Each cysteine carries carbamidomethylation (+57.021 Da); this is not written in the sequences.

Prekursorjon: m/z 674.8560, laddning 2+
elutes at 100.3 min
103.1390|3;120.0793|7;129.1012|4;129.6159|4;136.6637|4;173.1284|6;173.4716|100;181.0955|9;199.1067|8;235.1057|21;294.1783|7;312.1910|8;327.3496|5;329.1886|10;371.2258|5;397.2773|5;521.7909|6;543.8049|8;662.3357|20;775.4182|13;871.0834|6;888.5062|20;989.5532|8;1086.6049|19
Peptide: DFPTLLWFGPR (very high)
Elemental formula: C67H93N15O15 | Theoretical neutral mass: 1347.6976 Da | Precursor error: -0.1 ppm | Matched intensity: 52% | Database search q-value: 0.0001 | Protein's organism: Labeo rohita | Neutral mass: 1347.697 Da
Ion assignments:
329.1886 y3
662.3357 y5
775.4182 y6
888.5062 y7
989.5532 y8
1086.6049 y9
543.8049 y9(2+)
235.1057 a2
181.0955 internal PT-H2O
199.1067 internal PT
294.1783 internal PTL-H2O
312.1910 internal PTL
120.0793 immonium F

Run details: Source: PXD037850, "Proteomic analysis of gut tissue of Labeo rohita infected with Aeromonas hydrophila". Species: Labeo rohita. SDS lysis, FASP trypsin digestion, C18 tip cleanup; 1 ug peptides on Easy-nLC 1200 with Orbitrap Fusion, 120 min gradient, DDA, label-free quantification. The sample: material: intestine tissue; treatment: vehicle (PBS injection); time: 48 hours post infection. The proteins were cleaved with trypsin. Which instrument and fragmentation? Orbitrap Fusion and HCD.